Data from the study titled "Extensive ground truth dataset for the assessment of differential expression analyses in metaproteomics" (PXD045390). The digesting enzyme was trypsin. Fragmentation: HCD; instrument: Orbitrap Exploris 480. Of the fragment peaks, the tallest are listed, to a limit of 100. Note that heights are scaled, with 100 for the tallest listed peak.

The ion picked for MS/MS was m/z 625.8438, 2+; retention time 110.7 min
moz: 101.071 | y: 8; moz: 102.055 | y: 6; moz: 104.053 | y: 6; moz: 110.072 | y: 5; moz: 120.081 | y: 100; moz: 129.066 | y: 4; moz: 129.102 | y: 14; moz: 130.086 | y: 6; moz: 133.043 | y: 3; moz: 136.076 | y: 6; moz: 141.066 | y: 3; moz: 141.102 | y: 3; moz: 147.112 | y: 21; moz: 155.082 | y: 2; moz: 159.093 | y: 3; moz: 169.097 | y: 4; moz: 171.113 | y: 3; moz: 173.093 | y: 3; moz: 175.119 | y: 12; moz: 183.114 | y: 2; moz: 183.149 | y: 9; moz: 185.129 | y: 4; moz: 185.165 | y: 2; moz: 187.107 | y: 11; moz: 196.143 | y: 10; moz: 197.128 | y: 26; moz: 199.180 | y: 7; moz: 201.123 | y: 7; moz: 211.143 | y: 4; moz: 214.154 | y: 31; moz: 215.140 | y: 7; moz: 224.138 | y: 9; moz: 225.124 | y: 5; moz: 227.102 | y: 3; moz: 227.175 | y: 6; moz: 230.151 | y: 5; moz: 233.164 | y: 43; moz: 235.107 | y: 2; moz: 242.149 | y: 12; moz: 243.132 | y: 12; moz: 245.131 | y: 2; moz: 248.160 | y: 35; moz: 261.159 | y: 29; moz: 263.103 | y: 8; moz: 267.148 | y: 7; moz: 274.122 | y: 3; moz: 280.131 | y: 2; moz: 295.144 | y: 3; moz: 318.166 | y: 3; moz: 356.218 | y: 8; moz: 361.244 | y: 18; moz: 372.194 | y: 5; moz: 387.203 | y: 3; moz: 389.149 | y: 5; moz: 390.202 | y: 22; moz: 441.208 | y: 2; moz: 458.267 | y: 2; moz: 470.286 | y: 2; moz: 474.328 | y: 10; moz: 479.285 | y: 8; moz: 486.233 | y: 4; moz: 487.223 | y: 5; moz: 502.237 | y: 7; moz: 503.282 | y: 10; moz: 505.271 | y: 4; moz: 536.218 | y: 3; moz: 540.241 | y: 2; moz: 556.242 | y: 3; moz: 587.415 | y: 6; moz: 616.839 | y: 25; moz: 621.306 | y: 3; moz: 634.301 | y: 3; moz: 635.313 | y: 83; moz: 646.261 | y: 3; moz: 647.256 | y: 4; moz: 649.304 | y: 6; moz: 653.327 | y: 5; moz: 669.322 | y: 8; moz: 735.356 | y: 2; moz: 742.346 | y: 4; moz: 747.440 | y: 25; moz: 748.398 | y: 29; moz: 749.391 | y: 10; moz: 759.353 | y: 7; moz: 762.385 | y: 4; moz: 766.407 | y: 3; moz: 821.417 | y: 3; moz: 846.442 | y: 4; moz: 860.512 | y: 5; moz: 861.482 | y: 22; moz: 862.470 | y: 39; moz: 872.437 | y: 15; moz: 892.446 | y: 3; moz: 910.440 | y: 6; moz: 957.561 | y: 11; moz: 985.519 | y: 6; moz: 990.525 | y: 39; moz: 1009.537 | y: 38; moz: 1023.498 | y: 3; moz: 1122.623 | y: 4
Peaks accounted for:
y1: 147.11
y2: 248.16
y3: 361.24
y4: 474.33
y5: 587.42
y6: 747.44
y7: 862.47
y8: 1009.54
y8^2: 505.27
y9: 1122.62
b2: 242.15
y1-18: 129.10
y1-17: 130.09
y2-18: 230.15
b2-18: 224.14
b2-17: 225.12
b3-17: 372.19
b4-18: 486.23
b4-17: 487.22
b5-18: 646.26
b6-18: 759.35
b7-18: 872.44
b8-18: 985.52
a1: 101.07
a2: 214.15
parent-18^2: 616.84
internal-IT-18: 197.13
internal-LL-28: 199.18
internal-IT: 215.14
internal-LL: 227.18
internal-LF-28: 233.16
internal-FD-28: 235.11
internal-LF: 261.16
internal-FD: 263.10
internal-C[Carbamidomethyl]L: 274.12
internal-C[Carbamidomethyl]LL: 387.20
internal-DC[Carbamidomethyl]L: 389.15
internal-LFDC[Carbamidomethyl]: 536.22
immonium F: 120.08
immonium C(cam): 133.04
Top hit: QLFDC[Carbamidomethyl]LLITK
Reliability: near certain, 99%
PTMs: carbamidomethylation on C5
Calculated monoisotopic mass: 1249.6740 Da
Precursor error: -0.8 ppm
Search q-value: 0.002
Order not fixed by the main ion series: none